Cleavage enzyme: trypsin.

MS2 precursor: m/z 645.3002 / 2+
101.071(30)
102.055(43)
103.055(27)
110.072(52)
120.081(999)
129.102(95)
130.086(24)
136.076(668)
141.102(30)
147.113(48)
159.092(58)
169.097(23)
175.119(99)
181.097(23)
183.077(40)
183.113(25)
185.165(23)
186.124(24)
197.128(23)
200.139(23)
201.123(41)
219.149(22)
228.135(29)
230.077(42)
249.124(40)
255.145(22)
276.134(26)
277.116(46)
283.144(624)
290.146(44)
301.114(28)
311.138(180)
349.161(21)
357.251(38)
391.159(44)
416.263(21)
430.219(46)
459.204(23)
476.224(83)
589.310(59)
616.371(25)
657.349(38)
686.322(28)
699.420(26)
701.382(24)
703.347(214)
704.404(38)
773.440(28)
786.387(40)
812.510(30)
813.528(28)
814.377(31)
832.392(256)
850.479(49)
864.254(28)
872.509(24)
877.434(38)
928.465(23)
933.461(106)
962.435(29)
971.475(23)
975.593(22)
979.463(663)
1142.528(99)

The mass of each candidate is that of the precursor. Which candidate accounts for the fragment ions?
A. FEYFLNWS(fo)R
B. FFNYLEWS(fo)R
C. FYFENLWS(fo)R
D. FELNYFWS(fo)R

C
Ion matches (b and y): 7 for A, 5 for B, 10 for C and 6 for D.

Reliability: very likely
Labelled peaks: immonium E (102.055); immonium F (120.081); immonium Y (136.076); immonium W (159.092); y1 (175.119); internal NL-CO (200.139); internal NL (228.135); internal FE-CO (249.124); internal FE (277.116); a2 (283.144); y2 (290.146); b2 (311.138); internal FEN (391.159); y3 (476.224); y4 (589.310); y5-NH3 (686.322); y5 (703.347); a6 (786.387); b6 (814.377); y6 (832.392); y7-NH3 (962.435); y7 (979.463); y8 (1142.528)